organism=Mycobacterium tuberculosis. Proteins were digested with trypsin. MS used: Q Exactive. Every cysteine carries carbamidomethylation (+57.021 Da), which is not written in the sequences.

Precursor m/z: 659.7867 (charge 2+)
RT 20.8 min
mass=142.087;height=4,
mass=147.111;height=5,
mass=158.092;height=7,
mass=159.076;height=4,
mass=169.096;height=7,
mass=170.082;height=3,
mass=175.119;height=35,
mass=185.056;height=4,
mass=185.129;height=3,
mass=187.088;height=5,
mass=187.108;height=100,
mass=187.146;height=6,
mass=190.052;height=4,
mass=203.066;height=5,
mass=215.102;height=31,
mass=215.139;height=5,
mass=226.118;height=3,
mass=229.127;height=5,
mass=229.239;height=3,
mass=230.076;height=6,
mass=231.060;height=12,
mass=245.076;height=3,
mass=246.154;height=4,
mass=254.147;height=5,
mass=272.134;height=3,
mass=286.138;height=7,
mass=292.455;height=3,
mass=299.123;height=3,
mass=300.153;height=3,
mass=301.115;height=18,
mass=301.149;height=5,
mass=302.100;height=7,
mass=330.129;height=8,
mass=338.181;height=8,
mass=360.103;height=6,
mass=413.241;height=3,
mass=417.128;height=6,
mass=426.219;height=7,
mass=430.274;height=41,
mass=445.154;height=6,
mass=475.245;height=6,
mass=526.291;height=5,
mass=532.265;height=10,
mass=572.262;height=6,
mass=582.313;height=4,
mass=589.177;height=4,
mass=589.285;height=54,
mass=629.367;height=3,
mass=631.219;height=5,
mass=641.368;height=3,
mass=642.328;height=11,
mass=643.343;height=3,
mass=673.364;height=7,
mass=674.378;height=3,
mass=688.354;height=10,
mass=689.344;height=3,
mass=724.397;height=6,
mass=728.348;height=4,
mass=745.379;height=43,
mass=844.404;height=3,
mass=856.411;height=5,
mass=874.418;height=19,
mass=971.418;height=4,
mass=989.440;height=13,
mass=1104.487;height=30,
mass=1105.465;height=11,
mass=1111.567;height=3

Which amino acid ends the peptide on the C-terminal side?
Tyrosine, i.e. Y.

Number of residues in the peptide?
Peptide length = 12 residues.

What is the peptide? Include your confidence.
1. DVDDEGVGGHRY | confident

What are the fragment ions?
338.181 [y2] | 475.245 [y3] | 532.265 [y4] | 589.285 [y5] | 688.354 [y6] | 745.379 [y7] | 874.418 [y8] | 989.440 [y9] | 1104.487 [y10] | 215.102 [b2] | 330.129 [b3] | 445.154 [b4] | 631.219 [b6] | 572.262 [y5-NH3] | 728.348 [y7-NH3] | 856.411 [y8-H2O] | 971.418 [y9-H2O] | 187.108 [a2] | 203.066 [internal-DD-CO] | 231.060 [internal-DD] | 245.076 [internal-DE] | 286.138 [internal-EGV] | 302.100 [internal-DEG] | 360.103 [internal-DDE] | 417.128 [internal-DDEG]

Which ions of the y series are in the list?
y2, y3, y4, y5, y6, y7, y8, y9 and y10.

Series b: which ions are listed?
b2, b3, b4 and b6.

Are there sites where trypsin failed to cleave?
1 missed: after R11.

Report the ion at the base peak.
Assignment for m/z 187.108: a2, i.e. the first 2 residues (DV), charge 1+, minus CO.